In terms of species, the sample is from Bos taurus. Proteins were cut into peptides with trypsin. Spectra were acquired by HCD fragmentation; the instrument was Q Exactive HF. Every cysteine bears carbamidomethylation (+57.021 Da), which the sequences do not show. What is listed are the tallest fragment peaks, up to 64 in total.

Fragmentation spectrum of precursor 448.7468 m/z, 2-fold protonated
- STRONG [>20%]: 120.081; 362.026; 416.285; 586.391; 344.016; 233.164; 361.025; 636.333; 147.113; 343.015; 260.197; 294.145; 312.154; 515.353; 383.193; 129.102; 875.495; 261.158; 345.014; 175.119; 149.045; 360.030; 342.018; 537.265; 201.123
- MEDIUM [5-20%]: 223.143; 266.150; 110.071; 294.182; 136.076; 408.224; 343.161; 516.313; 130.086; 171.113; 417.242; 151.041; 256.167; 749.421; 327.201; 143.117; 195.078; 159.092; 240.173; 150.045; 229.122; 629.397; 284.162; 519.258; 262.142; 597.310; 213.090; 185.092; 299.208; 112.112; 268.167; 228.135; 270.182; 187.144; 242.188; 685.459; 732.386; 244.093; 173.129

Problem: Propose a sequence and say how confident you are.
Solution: {"FLVENFK": "almost certain"}

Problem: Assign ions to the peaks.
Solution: 120.081 F immonium, 129.102 y1-H2O, 130.086 y1-NH3, 147.113 y1, 233.164 a2, 261.158 b2, 294.182 y2, 343.161 VEN internal, 408.224 y3, 519.258 y4-H2O, 537.265 y4, 636.333 y5, 749.421 y6

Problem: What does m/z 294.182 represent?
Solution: For m/z 294.182, the assignment is y2: the last 2 residues (FK), charge 1+.

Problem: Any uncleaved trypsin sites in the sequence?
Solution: Zero.

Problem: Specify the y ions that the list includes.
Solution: y1, y2, y3, y4, y5 and y6.

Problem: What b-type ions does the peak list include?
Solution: b2.